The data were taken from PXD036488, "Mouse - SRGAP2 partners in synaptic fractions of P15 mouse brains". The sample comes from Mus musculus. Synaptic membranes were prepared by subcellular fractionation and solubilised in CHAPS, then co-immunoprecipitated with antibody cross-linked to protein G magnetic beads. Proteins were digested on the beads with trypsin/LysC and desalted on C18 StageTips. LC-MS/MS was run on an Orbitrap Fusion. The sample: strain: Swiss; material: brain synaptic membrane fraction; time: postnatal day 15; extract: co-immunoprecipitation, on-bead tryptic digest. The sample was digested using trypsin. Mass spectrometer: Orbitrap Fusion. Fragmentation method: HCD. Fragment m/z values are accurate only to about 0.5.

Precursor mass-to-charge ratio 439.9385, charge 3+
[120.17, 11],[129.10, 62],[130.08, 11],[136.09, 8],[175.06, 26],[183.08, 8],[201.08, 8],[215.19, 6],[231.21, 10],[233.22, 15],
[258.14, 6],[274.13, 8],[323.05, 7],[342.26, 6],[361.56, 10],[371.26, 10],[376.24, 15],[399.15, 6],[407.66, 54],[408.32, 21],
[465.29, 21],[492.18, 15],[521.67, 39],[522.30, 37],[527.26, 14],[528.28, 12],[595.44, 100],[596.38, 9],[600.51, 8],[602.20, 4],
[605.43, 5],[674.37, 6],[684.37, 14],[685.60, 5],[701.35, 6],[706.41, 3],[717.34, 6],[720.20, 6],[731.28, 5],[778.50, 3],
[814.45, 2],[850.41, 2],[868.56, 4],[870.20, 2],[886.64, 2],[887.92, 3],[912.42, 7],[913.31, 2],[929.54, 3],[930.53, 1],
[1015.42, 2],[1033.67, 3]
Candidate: KFLDLGVTLRR [confident, 99%]
Theoretical neutral mass: 1316.7929 Da
Explained intensity: 49%
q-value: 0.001
Neutral mass: 1316.794 Da
Assigned peaks: 120.17 is immonium F; 175.06 is y1; 258.14 is b2-H2O; 323.05 is y5^2; 371.26 is b3-H2O; 407.66 is y7^2; 465.29 is y8^2; 521.67 is y9^2; 527.26 is y4-H2O; 595.44 is y10^2; 674.37 is b6; 684.37 is y6-NH3; 701.35 is y6; 814.45 is y7; 929.54 is y8; 930.53 is y8+i